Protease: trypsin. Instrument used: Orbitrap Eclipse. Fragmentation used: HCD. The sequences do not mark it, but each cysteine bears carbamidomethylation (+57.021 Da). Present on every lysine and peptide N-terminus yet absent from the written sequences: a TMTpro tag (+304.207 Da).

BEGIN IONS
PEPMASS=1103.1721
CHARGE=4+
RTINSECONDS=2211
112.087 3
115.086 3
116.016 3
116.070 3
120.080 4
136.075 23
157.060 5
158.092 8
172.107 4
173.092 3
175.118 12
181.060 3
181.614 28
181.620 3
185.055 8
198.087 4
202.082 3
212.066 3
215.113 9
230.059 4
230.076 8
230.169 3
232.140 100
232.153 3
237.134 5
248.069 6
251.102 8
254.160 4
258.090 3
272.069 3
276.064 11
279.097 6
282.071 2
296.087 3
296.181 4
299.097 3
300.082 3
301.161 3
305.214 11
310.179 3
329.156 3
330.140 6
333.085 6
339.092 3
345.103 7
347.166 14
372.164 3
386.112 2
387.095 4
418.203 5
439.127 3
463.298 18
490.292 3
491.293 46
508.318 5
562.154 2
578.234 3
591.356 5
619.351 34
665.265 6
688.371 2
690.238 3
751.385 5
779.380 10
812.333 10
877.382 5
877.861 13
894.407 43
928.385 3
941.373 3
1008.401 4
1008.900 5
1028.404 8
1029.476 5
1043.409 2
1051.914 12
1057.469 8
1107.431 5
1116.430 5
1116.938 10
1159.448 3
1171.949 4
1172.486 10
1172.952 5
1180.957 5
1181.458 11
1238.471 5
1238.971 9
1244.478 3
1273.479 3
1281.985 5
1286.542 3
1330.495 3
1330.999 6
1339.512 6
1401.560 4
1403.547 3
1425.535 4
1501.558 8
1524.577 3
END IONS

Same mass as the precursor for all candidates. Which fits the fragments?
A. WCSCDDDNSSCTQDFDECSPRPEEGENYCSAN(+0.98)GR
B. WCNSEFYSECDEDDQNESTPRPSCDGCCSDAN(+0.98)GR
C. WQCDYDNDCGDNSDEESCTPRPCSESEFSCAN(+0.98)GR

C, WQCDYDNDCGDNSDEESCTPRPCSESEFSCAN(+0.98)GR.

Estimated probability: 0.99
Peak identities:
- y1, 175.12
- y2, 232.14
- y3, 347.17
- y4, 418.20
- y5, 578.23
- y6, 665.27
- y7, 812.33
- y8, 941.37
- y9, 1028.40
- y11, 1244.48
- y13, 1501.56
- y15++, 877.86
- y16++, 928.39
- y17++, 1008.40
- y18++, 1051.91
- y19++, 1116.43
- y20++, 1180.96
- y21++, 1238.47
- y22++, 1281.99
- b1, 491.29
- b2, 619.35
- b3, 779.38
- b4, 894.41
- b5, 1057.47
- b6, 1172.49
- b7, 1286.54
- b8, 1401.56
- y1-NH3, 158.09
- y2-NH3, 215.11
- y3-H2O, 329.16
- y3-NH3, 330.14
- y18-NH3++, 1043.41
- y19-H2O++, 1107.43
- y20-H2O++, 1171.95
- y22-NH3++, 1273.48
- y23-NH3++, 1330.50
- b4-NH3, 877.38
- a1, 463.30
- a2, 591.36
- a3, 751.39
- a5, 1029.48
- internal NS, 202.08
- internal SC-H2O, 230.06
- internal DN, 230.08
- internal SC, 248.07
- internal DY-CO, 251.10
- internal PR, 254.16
- internal PC, 258.09
- internal CD, 276.06
- internal DY, 279.10
- internal DCG, 333.09
- internal DND, 345.10
- internal CDY, 439.13
- internal PCSESE, 690.24
- Imm-R-NH3, 112.09
- Imm-F, 120.08
- Imm-Y, 136.08
- tag ion, 305.21
- y17++ 13C, 1008.90
- y19++ 13C, 1116.94
- y20++ 13C, 1181.46
- y21++ 13C, 1238.97
- y23-NH3++ 13C, 1331.00